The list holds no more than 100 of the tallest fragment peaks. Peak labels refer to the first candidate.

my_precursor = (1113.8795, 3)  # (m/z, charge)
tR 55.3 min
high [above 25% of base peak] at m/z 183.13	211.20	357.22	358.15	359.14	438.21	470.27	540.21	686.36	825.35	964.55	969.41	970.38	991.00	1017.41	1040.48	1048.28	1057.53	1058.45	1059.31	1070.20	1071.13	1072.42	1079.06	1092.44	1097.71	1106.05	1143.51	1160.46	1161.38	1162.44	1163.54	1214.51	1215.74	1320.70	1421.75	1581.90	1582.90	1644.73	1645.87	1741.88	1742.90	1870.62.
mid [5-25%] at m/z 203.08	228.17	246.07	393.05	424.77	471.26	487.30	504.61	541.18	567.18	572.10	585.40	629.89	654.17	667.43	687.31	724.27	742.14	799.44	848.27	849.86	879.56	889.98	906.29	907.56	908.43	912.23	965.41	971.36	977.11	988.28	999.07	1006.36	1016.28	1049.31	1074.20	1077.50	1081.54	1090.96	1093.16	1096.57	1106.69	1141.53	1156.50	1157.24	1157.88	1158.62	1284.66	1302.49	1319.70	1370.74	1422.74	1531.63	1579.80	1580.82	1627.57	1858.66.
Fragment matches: y2 +AR (246.07) | y3 +M(ox) (393.05) | y4 +F (540.21) | y6 +AL (724.27) | y7 +T (825.35) | y8 +S (912.23) | y9 +G (969.41) | y10 +T (1070.20) | y11 +A (1141.53) | b5 (572.10) | b11 (1160.46) | b13 +PI (1370.74) | b15++ +IN (799.44) | b17++ +VN (906.29) | b23++ (1214.51) | b15-H2O (1579.80) | b7 or b14++ (742.14) | y20++ or b20-H2O++ (1090.96) | y10 iso1 (1071.13) | b11 iso1 (1161.38) | b15-H2O iso1 (1580.82)
Candidates, best first:
  AIYHSLGM(ox)TGIPIINVNNNC(cam)ATGSTALFM(ox)AR [secure]
Modified residues: oxidation on M8, carbamidomethylation on C20 and oxidation on M29; Elemental formula: C143H231N41O45S3; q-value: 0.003; Protein match: Sterol carrier protein 2 (SCP2, P22307); Organism: Homo sapiens

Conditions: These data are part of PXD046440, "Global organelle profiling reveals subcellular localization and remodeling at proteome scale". Organisms in this study: Homo sapiens and Human coronavirus OC43. Experimental condition: strain: HEK293; material: cells. Proteins were digested with trypsin. For these measurements the instrument was Orbitrap Fusion Lumos and fragmentation was done by HCD. Fragment masses are of low resolution, good to about 0.5 m/z.